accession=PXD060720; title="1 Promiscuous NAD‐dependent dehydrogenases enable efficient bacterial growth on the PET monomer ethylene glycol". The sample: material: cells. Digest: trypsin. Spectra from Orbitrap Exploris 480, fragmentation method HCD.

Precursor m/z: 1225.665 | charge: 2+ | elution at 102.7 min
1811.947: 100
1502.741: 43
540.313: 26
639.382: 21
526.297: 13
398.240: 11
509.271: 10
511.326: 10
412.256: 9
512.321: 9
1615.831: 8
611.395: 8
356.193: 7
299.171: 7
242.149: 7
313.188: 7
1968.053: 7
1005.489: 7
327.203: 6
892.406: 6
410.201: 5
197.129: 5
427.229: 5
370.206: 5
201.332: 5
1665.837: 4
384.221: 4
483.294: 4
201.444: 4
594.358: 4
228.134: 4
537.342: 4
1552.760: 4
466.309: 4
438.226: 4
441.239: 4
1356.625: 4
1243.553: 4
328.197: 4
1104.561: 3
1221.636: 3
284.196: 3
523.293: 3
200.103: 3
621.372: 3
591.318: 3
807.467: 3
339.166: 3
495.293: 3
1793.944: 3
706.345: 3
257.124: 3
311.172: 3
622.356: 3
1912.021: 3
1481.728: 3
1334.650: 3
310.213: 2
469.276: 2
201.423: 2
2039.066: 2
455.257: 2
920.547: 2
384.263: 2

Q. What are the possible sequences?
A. VAIQAGVPVIPATEVLGEDMEAIK (99%)

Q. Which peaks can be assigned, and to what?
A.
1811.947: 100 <y17>
1502.741: 43 <y14>
540.313: 26 <b6>
639.382: 21 <b7>
526.297: 13 <?>
398.240: 11 <?>
509.271: 10 <?>
511.326: 10 <?>
412.256: 9 <b4>
512.321: 9 <a6>
1615.831: 8 <y15>
611.395: 8 <?>
356.193: 7 <internal QAGV>
299.171: 7 <?>
242.149: 7 <internal IQ>
313.188: 7 <internal AIQ>
1968.053: 7 <y19>
1005.489: 7 <y9>
327.203: 6 <?>
892.406: 6 <y8>
410.201: 5 <?>
197.129: 5 <internal VP>
427.229: 5 <?>
370.206: 5 <internal IQAG>
201.332: 5 <?>
1665.837: 4 <?>
384.221: 4 <internal AIQA>
483.294: 4 <b5>
201.444: 4 <?>
594.358: 4 <?>
228.134: 4 <internal AGV>
537.342: 4 <?>
1552.760: 4 <?>
466.309: 4 <?>
438.226: 4 <?>
441.239: 4 <?>
1356.625: 4 <?>
1243.553: 4 <?>
328.197: 4 <?>
1104.561: 3 <y10>
1221.636: 3 <?>
284.196: 3 <b3>
523.293: 3 <b6-NH3>
200.103: 3 <internal QA>
621.372: 3 <b7-H2O>
591.318: 3 <y5>
807.467: 3 <?>
339.166: 3 <?>
495.293: 3 <?>
1793.944: 3 <y17-H2O>
706.345: 3 <y6>
257.124: 3 <internal QAG>
311.172: 3 <?>
622.356: 3 <b7-NH3>
1912.021: 3 <?>
1481.728: 3 <?>
1334.650: 3 <y12>
310.213: 2 <internal PVI>
469.276: 2 <?>
201.423: 2 <?>
2039.066: 2 <y20>
455.257: 2 <?>
920.547: 2 <?>
384.263: 2 <a4>

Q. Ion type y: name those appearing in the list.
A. y5, y6, y8, y9, y10, y12, y14, y15, y17, y19 and y20.

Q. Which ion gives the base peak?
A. The signal at m/z 1811.947 is annotated y17: the last 17 residues (PVIPATEVLGEDMEAIK), charge 1+.